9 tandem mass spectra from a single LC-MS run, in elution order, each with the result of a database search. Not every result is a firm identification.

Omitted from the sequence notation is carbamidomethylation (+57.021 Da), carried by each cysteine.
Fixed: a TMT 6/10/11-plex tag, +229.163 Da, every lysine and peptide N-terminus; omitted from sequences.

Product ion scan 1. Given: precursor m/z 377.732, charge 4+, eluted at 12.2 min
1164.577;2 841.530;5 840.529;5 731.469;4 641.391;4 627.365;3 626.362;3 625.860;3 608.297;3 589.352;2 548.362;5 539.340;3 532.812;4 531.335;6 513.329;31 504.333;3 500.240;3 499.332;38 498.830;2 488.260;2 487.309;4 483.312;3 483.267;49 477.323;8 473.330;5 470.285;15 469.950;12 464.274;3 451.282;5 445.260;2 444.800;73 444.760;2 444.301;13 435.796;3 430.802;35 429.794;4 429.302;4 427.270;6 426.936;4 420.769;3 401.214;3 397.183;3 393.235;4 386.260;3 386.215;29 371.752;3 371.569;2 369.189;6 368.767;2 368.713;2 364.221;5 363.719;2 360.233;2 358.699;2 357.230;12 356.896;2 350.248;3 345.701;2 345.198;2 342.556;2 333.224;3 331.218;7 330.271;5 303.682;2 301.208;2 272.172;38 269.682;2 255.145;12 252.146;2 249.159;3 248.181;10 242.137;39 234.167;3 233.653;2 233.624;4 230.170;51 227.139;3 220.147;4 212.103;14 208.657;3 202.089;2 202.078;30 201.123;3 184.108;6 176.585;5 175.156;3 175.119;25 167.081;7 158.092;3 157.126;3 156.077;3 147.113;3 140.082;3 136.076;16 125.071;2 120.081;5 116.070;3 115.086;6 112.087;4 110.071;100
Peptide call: TISKHPNPR
Probability: 95%
Modifications: only the fixed ones | Explained intensity: 58%
Explained peaks: 175.12: y1 +R; 272.17: y2 +P; 386.22: y3 +N; 483.27: y4 +P; 242.14: y4++; 532.81: y7++ +SKH; 589.35: y8++ +I; 393.24: y8+++; 331.22: b1 +T; 444.30: b2 +I; 531.34: b3 +S; 444.80: b4++ +K; 513.33: b5++ +H; 342.56: b5+++; 158.09: y1-NH3; 255.15: y2-NH3; 369.19: y3-NH3; 233.62: y4-NH3++; 435.80: b4-H2O++; 184.11: int. PN-CO; 201.12: int. IS; 212.10: int. PN; 110.07: immonium H; 112.09: immonium R-NH3; 230.17: tag ion

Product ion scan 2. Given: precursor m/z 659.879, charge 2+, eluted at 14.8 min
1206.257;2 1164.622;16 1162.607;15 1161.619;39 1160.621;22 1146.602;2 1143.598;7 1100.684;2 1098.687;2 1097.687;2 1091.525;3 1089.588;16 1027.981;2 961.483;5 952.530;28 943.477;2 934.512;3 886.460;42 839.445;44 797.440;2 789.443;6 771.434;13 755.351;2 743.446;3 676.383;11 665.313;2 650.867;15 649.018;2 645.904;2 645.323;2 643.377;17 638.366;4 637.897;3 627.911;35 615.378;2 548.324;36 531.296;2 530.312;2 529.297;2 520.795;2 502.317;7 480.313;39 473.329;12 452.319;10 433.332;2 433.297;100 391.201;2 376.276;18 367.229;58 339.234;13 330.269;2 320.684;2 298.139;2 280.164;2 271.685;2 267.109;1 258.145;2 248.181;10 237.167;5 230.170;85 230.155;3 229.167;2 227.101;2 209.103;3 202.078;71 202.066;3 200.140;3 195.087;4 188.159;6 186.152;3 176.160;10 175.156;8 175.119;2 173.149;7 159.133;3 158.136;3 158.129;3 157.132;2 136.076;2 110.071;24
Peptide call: HIYENGK
Probability: 40%
Explained peaks: 376.28: y1 +K; 433.30: y2 +G; 676.38: y4 +EN; 839.45: y5 +Y; 952.53: y6 +I; 367.23: b1 +H; 480.31: b2 +I; 643.38: b3 +Y; 886.46: b5 +EN; 943.48: b6 +G; 530.31: y3-NH3; 934.51: y6-H2O; 339.23: a1; 452.32: a2; 615.38: a3; 110.07: immonium H; 136.08: immonium Y; 230.17: tag ion

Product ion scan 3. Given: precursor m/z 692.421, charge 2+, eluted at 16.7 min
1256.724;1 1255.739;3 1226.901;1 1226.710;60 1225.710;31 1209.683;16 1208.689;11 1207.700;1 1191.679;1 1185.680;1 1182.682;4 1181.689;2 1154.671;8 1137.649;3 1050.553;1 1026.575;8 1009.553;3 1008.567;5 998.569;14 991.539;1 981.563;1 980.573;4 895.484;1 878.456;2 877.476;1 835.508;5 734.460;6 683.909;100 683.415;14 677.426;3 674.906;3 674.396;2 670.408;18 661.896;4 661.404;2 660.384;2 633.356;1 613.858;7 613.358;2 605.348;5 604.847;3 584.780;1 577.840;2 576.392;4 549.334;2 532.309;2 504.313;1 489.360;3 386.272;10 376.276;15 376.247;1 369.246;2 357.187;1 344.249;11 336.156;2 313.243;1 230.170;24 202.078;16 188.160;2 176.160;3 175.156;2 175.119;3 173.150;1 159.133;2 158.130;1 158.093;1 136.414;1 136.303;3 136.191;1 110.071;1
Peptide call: RYTGTSLK
Probability: 95%
Modifications: only the fixed ones | Explained intensity: 45% | Source protein: Small ribosomal subunit protein bS18 (rpsR, A0A1Z3W0Y0)
Explained peaks: 376.28: y1 +K; 489.36: y2 +L; 576.39: y3 +S; 734.46: y5 +GT; 835.51: y6 +T; 998.57: y7 +Y; 386.27: b1 +R; 549.33: b2 +Y; 895.48: b6; 1008.57: b7 +L; 532.31: b2-NH3; 633.36: b3-NH3; 877.48: b6-H2O; 878.46: b6-NH3; 991.54: b7-NH3; 980.57: a7; 683.42: prec-H2O++; 683.91: prec-NH3++; 230.17: tag ion

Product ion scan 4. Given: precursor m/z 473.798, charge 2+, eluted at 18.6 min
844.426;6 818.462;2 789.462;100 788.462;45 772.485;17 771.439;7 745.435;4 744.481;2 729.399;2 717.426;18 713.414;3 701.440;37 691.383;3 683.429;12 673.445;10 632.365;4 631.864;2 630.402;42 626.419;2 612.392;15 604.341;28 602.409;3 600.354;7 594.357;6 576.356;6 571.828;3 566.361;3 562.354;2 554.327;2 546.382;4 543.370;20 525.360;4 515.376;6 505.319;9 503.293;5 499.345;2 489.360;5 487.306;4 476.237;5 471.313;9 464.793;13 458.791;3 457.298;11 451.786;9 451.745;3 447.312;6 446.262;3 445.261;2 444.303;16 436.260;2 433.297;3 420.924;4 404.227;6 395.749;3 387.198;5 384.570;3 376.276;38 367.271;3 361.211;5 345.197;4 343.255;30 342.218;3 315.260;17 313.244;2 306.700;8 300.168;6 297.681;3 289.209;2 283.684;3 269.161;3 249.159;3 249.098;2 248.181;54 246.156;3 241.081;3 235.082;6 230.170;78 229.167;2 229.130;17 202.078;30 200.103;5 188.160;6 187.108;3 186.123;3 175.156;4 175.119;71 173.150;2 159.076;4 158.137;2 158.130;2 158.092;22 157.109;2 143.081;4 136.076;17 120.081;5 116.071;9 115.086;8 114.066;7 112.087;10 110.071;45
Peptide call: LTVSAAR
Probability: 90%
Modifications: only the fixed ones | Explained intensity: 43% | Source protein: Large ribosomal subunit protein bL34 (rpmH, A0A411DI15)
Explained peaks: 175.12: y1 +R; 246.16: y2 +A; 404.23: y4 +SA; 503.29: y5 +V; 604.34: y6 +T; 343.26: b1 +L; 444.30: b2 +T; 543.37: b3 +V; 630.40: b4 +S; 701.44: b5 +A; 157.11: y1-H2O; 158.09: y1-NH3; 229.13: y2-NH3; 300.17: y3-NH3; 387.20: y4-NH3; 525.36: b3-H2O; 612.39: b4-H2O; 683.43: b5-H2O; 315.26: a1; 515.38: a3; 602.41: a4; 673.45: a5; 464.79: prec-H2O++; 112.09: immonium R-NH3; 230.17: tag ion

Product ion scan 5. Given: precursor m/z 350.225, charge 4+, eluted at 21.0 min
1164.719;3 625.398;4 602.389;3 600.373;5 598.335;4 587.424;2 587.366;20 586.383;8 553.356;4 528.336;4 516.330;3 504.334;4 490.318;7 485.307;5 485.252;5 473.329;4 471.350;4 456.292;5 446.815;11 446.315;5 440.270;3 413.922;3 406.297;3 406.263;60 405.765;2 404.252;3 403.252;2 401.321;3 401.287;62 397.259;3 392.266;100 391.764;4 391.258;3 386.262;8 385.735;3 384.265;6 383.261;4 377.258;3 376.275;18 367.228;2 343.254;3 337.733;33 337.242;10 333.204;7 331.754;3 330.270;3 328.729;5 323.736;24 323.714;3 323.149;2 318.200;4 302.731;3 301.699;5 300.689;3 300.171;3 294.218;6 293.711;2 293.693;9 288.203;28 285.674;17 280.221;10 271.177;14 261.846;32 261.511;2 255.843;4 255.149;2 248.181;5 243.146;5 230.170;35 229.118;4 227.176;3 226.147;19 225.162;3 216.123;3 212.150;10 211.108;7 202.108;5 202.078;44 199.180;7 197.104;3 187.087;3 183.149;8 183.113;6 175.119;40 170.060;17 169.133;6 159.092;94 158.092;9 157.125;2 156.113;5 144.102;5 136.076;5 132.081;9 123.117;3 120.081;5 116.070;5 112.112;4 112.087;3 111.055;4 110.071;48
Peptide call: KSHWLIR
Probability: 90%
Modifications: only the fixed ones | Explained intensity: 47% | Source protein: Cyclase family protein (EU348_04620, A0A411DJM9)
Explained peaks: 175.12: y1 +R; 288.20: y2 +I; 401.29: y3 +L; 587.37: y4 +W; 587.42: b1 +K; 294.22: b1++; 337.73: b2++ +S; 406.26: b3++ +H; 271.18: b3+++; 333.20: b4+++ +W; 158.09: y1-NH3; 384.27: y3-NH3; 285.67: y4-NH3++; 328.73: b2-H2O++; 397.26: b3-H2O++; 199.18: int. LI-CO; 227.18: int. LI; 300.17: int. WL; 110.07: immonium H; 112.09: immonium R-NH3; 159.09: immonium W; 230.17: tag ion

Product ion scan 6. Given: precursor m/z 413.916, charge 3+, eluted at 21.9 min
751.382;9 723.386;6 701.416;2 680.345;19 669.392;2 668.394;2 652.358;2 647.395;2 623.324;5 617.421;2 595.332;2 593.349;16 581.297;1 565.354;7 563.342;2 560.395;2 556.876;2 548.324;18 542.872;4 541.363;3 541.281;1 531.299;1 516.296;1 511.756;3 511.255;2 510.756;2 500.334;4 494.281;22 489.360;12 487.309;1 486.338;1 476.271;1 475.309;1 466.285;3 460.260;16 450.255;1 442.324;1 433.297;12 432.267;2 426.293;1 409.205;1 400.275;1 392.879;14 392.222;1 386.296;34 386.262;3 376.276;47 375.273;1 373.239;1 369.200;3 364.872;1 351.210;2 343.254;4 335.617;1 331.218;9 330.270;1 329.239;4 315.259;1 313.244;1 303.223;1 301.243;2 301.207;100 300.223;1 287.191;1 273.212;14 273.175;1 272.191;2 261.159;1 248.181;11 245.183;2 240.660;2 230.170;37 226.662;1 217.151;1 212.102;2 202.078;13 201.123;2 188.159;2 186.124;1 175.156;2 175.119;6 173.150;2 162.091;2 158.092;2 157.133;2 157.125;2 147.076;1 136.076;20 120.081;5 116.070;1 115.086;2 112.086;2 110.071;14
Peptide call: TEYGAIK
Probability: 80%
Explained peaks: 376.28: y1 +K; 489.36: y2 +I; 245.18: y2++; 560.40: y3 +A; 617.42: y4 +G; 331.22: b1 +T; 460.26: b2 +E; 623.32: b3 +Y; 680.35: b4 +G; 751.38: b5 +A; 272.19: y3-NH3++; 303.22: a1; 432.27: a2; 595.33: a3; 723.39: a5; 136.08: immonium Y; 230.17: tag ion

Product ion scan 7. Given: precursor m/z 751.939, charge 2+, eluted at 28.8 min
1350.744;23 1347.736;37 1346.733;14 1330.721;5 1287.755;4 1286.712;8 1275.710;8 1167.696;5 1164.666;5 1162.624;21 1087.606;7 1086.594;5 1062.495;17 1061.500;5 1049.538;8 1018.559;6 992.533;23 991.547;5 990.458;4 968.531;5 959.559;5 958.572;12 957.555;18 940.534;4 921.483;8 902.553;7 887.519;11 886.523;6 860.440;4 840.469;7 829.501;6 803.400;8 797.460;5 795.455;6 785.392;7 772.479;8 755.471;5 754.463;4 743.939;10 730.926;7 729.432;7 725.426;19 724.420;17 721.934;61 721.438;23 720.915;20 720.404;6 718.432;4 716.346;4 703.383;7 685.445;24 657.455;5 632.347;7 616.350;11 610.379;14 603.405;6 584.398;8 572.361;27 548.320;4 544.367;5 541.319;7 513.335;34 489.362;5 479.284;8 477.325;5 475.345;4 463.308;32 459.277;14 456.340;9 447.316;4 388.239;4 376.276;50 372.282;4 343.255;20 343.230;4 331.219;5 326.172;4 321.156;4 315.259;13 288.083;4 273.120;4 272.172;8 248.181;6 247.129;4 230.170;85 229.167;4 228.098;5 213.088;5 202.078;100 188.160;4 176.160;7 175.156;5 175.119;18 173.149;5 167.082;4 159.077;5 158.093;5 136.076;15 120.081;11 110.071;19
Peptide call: not identified

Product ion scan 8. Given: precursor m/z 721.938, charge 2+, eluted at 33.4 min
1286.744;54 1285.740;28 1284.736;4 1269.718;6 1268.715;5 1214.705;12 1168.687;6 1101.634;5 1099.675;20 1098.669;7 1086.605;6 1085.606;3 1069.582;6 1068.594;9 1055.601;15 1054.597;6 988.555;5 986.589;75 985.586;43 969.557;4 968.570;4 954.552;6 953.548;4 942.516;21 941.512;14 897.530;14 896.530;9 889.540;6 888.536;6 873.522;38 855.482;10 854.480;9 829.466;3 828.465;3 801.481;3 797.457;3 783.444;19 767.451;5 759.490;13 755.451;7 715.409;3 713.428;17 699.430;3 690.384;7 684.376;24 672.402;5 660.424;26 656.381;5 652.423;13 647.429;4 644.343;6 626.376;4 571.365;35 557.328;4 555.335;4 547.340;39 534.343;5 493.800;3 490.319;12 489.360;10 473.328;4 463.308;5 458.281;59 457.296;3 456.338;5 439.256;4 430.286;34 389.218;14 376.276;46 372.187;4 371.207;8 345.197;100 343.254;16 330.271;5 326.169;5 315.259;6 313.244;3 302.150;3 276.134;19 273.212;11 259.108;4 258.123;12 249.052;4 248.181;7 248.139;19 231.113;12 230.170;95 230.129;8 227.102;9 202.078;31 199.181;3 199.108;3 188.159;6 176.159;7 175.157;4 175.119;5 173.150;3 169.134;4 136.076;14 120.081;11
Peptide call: DLPEVLGNK
Probability: 90%
Modifications: only the fixed ones | Explained intensity: 43% | Source protein: histidine kinase (EU348_01795, A0A411DHV0)
Explained peaks: 376.28: y1 +K; 490.32: y2 +N; 547.34: y3 +G; 660.42: y4 +L; 759.49: y5 +V; 888.54: y6 +E; 985.59: y7 +P; 1098.67: y8 +L; 345.20: b1 +D; 458.28: b2 +L; 555.34: b3 +P; 684.38: b4 +E; 783.44: b5 +V; 896.53: b6 +L; 953.55: b7 +G; 968.57: y7-NH3; 430.29: a2; 656.38: a4; 755.45: a5; 713.43: prec-NH3++; 326.17: int. PEV; 439.26: int. LPEV; 230.17: tag ion; 889.54: y6 13C

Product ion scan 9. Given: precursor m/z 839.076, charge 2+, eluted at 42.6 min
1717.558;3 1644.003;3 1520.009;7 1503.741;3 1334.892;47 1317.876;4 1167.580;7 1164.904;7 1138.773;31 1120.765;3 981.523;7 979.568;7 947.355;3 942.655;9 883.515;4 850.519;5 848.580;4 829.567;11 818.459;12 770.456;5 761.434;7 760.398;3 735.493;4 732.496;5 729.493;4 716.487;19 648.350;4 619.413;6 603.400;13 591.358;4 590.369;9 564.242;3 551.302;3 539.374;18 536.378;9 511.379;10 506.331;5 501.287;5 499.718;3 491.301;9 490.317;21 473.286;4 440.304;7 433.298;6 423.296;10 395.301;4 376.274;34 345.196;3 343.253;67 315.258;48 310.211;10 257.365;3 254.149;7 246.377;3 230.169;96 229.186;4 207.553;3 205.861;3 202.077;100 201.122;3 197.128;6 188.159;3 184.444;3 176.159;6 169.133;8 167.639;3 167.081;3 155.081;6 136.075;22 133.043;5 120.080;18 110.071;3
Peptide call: IPVPVLLLLNK
Probability: 99%
Modifications: only the fixed ones | Explained intensity: 59%
Explained peaks: 376.27: y1 +K; 490.32: y2 +N; 603.40: y3 +L; 716.49: y4 +L; 829.57: y5 +L; 942.66: y6 +L; 1138.77: y8 +PV; 1334.89: y10 +PV; 343.25: b1 +I; 440.30: b2 +P; 539.37: b3 +V; 735.49: b5 +PV; 848.58: b6 +L; 473.29: y2-NH3; 1317.88: y10-NH3; 315.26: a1; 511.38: a3; 169.13: int. PV-CO; 197.13: int. PV; 310.21: int. PVL; 423.30: int. PVLL; 506.33: int. PVPVL; 536.38: int. PVLLL; 619.41: int. PVPVLL; 230.17: tag ion

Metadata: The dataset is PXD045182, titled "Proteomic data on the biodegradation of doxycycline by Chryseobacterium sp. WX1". The origin of the sample is Chryseobacterium sp. P567. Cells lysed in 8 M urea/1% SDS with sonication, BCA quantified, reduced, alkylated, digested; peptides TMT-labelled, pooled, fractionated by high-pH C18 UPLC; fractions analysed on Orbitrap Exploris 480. The sample: strain: WX1; material: cells; time: 24 h; medium: doxycycline degradation medium. Enzyme used for proteolysis: trypsin. Fragmentation: HCD; instrument: Orbitrap Exploris 480.